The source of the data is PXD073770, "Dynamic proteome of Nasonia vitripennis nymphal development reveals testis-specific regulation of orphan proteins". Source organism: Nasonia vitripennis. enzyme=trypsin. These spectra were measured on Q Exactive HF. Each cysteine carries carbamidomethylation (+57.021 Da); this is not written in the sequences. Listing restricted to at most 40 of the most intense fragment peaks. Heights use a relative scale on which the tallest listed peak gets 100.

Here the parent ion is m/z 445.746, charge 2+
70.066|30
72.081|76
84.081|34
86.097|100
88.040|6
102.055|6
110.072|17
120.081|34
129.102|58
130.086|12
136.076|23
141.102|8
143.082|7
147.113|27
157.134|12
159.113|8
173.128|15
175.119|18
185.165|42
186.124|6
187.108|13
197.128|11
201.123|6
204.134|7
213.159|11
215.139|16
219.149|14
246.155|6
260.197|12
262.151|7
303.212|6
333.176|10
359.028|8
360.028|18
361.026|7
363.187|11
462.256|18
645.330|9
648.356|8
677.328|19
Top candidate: ELSVVSEK 70%; or EISVVSEK 30%
I/L variants: identical fragment masses.
Matched peaks for the first candidate:
L/I immonium: 86.097
V immonium: 72.081
y1-H2O: 129.102
K-NH3 immonium: 84.081
y1: 147.113
y4: 462.256
a2: 215.139
y1-NH3: 130.086
y3: 363.187
y6: 648.356
a1: 102.055